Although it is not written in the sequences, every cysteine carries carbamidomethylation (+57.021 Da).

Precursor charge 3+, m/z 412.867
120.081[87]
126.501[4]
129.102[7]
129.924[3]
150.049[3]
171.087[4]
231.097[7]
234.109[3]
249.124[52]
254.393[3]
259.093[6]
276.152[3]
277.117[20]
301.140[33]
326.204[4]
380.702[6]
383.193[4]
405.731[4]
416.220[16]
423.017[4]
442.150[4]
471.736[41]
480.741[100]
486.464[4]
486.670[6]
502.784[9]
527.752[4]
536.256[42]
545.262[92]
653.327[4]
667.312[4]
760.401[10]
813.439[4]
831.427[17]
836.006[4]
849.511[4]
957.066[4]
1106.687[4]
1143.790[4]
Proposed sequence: FEEAVDRNEK (confidence 0.99)
Modified residues: none; Theoretical neutral mass: 1235.5782 Da; Cleavages seen: 5 of 9; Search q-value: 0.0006; Taxon: Saccharomyces cerevisiae; Order not fixed by the main ion series: V5-N8, E9-K10
Fragment annotation: {"276.152": "y_2 +EK", "760.401": "y_6", "380.702": "y_6^2", "831.427": "y_7 +A", "416.220": "y_7^2", "480.741": "y_8^2 +E", "545.262": "y_9^2 +E", "277.117": "b_2 +FE", "129.102": "y_1-18", "471.736": "y_8-18^2", "536.256": "y_9-18^2", "249.124": "a_2", "231.097": "EE-28 internal", "259.093": "EE internal", "120.081": "immonium F"}

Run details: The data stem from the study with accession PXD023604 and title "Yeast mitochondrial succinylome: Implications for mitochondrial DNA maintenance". Species: Saccharomyces cerevisiae. Mitoplast proteins acetone-precipitated, reduced, alkylated, trypsin-digested, oxidised with H2O2, C18 SPE; 5% kept for protein background, 95% enriched with anti-succinyllysine antibody resin; LC-MS/MS on LTQ Orbitrap Elite. Experimental condition: material: mitochondria (mitoplasts); genotype: wild type; extract: anti-succinyllysine enrichment. Digestion of the proteins employed trypsin. The peptide ions were fragmented by HCD; the mass spectrometer was LTQ Orbitrap Elite.